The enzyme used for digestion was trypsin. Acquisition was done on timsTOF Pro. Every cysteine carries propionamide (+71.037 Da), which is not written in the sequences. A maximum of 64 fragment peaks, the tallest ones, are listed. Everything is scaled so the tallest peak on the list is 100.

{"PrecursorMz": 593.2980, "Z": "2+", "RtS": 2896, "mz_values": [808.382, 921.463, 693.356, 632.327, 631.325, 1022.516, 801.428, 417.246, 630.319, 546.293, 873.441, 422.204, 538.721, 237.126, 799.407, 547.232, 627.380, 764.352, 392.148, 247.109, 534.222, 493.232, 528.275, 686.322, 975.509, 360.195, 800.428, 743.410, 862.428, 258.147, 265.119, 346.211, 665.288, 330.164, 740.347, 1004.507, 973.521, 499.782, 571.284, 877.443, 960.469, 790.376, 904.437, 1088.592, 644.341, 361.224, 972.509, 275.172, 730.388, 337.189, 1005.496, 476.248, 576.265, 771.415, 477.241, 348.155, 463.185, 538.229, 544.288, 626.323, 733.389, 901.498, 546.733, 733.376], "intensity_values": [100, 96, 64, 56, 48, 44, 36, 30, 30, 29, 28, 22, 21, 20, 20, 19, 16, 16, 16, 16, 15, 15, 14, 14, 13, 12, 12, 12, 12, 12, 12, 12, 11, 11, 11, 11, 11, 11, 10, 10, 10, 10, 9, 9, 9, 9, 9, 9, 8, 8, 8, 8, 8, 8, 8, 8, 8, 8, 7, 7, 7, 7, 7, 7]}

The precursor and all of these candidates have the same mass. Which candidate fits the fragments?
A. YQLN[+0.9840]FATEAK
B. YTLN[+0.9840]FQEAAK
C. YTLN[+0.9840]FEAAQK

C fits best. b and y ions with a match: 1 for A, 7 for B and 10 for C.

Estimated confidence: 99%
Fragment ions: 237.126 [a2+]; 247.109 [b2-H2O+]; 258.147 [y2-NH3+]; 265.119 [b2+]; 275.172 [y2+]; 330.164 [int. TLN[+0.9840]]; 346.211 [y3+]; 348.155 [int. FEA]; 360.195 [b3-H2O+]; 392.148 [int. N[+0.9840]FE]; 417.246 [y4+]; 463.185 [int. N[+0.9840]FEA]; 493.232 [b4+]; 528.275 [y5-H2O+]; 546.293 [y5+]; 693.356 [y6+]; 790.376 [y7-H2O+]; 808.382 [y7+]; 904.437 [y8-NH3+]; 921.463 [y8+]; 1004.507 [y9-H2O+]; 1005.496 [y9-NH3+]; 1022.516 [y9+]